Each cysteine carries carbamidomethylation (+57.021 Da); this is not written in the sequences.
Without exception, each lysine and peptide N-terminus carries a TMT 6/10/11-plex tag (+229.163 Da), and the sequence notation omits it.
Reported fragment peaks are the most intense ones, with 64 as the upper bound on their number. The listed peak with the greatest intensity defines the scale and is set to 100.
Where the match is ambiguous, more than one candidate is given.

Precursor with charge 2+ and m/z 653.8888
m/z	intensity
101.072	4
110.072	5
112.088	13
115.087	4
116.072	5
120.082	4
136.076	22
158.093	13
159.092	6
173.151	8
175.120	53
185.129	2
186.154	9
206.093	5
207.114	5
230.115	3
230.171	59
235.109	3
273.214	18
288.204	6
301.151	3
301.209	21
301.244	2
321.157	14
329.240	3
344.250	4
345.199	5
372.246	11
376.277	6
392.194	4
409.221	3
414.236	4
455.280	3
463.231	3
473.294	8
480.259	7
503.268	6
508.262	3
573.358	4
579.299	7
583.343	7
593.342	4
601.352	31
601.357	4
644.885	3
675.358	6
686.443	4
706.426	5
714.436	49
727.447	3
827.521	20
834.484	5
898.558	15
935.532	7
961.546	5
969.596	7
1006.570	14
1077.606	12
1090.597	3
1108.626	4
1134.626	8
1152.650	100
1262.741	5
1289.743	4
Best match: AATQLIAAYR 0.99
Mods: only the fixed ones
Molecular formula: C56[13C]4H100N15[15N]O16
Monoisotopic mass: 1305.7608 Da
Precursor error: +1.7 ppm
Share of listed intensity explained: 66%
Protein match: 2-oxoglutarate dehydrogenase E1 component (odhA, Q59106)
Location: 93-102
Protein's organism: Cupriavidus necator
Neutral mass: 1305.763 Da
Peptide ends: one end was not made by the enzyme
Order not fixed by the main ion series: none
Peak annotations: 101.072: imm Q; 112.088: imm R-17; 136.076: imm Y; 158.093: y1-17; 175.120: y1; 185.129: internal IA; 207.114: internal AY-28; 230.115: internal TQ; 230.171: tag ion; 235.109: internal AY; 273.214: a1; 301.151: internal ATQ; 301.209: b1; 321.157: y2-17; 344.250: a2; 372.246: b2; 392.194: y3-17; 409.221: y3; 414.236: internal ATQL; 455.280: b3-18; 463.231: y4-17; 473.294: b3; 480.259: y4; 573.358: a4; 583.343: b4-18; 593.342: y5; 601.352: b4; 644.885: parent-18(2+); 686.443: a5; 706.426: y6; 714.436: b5; 827.521: b6; 834.484: y7; 898.558: b7; 935.532: y8; 969.596: b8; 1006.570: y9

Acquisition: Sample species: Cupriavidus necator H16. The sample: strain: H16; material: cells. The peptides come from proteins digested with trypsin. For these measurements the instrument was Q Exactive. The peak lists were processed by MaxQuant, which moves fragments of known charge to their 1+ m/z.